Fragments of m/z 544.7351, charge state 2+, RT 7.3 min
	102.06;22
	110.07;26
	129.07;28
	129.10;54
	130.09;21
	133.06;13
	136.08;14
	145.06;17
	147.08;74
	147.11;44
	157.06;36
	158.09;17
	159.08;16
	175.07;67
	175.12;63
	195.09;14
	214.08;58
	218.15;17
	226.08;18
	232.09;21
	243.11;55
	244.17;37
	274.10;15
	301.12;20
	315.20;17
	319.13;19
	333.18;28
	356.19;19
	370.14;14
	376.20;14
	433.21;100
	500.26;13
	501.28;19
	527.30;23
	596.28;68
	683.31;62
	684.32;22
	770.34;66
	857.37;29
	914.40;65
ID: SSGSSSYGSGGR [0.99]
Mods: none
Elemental formula: C41H65N15O20
Theoretical neutral mass: 1087.4530 Da
Matched intensity: 60%
Backbone bonds with an ion: 8 of 11
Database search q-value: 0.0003
Neutral mass: 1087.456 Da
Specificity: one end was not made by the enzyme
Peak identities: y5 (433.21); a2 (147.08); y6 (596.28); b2 (175.07); y8 (770.34); y10 (914.40); y1 (175.12); y7 (683.31); b3-H2O (214.08); b2-H2O (157.06); y9 (857.37); b3 (232.09); b4-H2O (301.12); b4 (319.13); y1-NH3 (158.09); int SG (145.06); y4 (376.20); imm(Y) (136.08)

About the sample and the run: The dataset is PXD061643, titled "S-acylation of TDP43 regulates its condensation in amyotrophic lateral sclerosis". In terms of species, the sample is from Homo sapiens. The sample: strain: SH-SY5Y; material: cells; genotype: TurboID-TDP43 C244A mutant; extract: streptavidin pull-down. Digestion: trypsin. Acquired on Q Exactive with HCD.